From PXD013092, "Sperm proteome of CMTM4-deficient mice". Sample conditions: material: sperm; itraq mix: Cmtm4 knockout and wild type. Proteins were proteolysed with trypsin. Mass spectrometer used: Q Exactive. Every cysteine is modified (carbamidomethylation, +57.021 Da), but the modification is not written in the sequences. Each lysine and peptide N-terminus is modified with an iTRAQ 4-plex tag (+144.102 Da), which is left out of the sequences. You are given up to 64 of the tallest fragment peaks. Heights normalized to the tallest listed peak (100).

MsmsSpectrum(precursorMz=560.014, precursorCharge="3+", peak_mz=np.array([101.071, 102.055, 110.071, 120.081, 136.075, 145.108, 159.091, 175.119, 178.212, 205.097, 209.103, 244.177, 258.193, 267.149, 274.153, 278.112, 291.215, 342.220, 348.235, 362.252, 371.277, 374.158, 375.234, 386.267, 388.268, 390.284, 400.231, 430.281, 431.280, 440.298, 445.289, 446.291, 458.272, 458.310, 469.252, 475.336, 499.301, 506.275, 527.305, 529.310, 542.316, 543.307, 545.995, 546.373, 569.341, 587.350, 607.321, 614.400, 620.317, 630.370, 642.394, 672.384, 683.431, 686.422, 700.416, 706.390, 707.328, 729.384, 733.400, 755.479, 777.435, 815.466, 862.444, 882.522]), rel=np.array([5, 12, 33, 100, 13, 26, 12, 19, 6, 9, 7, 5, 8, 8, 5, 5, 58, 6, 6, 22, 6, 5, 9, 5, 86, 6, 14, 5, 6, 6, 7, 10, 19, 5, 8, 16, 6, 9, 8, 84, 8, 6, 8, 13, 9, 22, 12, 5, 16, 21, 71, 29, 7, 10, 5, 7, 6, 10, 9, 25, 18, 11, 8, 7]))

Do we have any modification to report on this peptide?
No, there is none to report.

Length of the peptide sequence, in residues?
12 residues.

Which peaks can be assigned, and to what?
291.215 [y1+] | 110.071 [imm(H)] | 672.384 [b4+] | 145.108 [cleaved tag] | 362.252 [y2+] | 475.336 [y3+] | 546.373 [y4+] | 159.091 [imm(W)] | 102.055 [imm(E)] | 882.522 [b6+] | 683.431 [y5+] | 342.220 [y5++] | 458.310 [y3-NH3+] | 244.177 [b1+]

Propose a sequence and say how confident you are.
VWLEPLLHAIAK (confident)

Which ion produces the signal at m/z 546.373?
The peak at m/z 546.373 is the ion y4+, which here means the last 4 residues (AIAK), charge 1+.